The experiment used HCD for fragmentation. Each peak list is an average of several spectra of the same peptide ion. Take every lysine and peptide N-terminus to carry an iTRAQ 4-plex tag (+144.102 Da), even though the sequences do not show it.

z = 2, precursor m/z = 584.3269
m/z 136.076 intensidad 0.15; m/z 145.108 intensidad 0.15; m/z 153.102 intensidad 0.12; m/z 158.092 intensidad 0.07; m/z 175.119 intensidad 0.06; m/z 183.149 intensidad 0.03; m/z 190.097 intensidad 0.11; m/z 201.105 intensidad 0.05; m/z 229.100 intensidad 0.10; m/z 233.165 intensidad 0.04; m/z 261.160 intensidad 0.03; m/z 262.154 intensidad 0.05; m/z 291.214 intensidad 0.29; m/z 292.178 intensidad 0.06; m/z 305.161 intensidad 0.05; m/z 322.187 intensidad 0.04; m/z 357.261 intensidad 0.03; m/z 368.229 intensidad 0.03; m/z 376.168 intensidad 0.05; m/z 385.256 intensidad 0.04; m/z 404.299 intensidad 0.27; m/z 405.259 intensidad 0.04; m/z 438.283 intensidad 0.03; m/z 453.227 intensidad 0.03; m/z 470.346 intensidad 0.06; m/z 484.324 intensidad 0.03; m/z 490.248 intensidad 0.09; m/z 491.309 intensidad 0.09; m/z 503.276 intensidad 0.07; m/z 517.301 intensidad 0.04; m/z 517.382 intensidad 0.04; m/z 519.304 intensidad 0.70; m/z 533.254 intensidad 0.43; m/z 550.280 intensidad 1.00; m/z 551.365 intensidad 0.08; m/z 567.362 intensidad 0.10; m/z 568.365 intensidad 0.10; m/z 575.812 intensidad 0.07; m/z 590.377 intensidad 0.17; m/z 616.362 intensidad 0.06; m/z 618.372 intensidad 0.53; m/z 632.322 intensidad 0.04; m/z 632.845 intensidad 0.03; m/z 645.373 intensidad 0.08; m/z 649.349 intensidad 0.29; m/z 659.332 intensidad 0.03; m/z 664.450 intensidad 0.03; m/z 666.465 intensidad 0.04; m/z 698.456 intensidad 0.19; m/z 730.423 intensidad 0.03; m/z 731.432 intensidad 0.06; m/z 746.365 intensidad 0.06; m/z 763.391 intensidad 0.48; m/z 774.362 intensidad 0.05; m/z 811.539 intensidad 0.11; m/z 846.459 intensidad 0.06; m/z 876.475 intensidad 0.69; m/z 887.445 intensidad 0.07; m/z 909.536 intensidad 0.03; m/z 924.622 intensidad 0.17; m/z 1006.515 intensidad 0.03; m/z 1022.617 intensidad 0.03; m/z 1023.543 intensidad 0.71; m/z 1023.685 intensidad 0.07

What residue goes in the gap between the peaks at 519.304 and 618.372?
The spacing comes out at 99.068. That corresponds to valine (V), residue mass 99.068.

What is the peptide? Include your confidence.
FLNVPMFR
Confidence: secure, 99%

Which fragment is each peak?
175.119: y1 | 322.187: y2 | 453.227: y3 | 550.280: y4 | 649.349: y5 | 763.391: y6 | 876.475: y7 | 292.178: b1 | 405.259: b2 | 519.304: b3 | 618.372: b4 | 846.459: b6 | 158.092: y1-NH3 | 305.161: y2-NH3 | 533.254: y4-NH3 | 632.322: y5-NH3 | 746.365: y6-NH3 | 491.309: a3 | 590.377: a4 | 575.812: parent-NH3²⁺ | 201.105: internal PM-CO | 229.100: internal PM | 376.168: internal PMF | 145.108: tag ion

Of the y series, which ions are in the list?
y1, y2, y3, y4, y5, y6 and y7.

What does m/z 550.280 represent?
m/z: 550.280 | Ion: y4 | Description: the last 4 residues (PMFR), charge 1+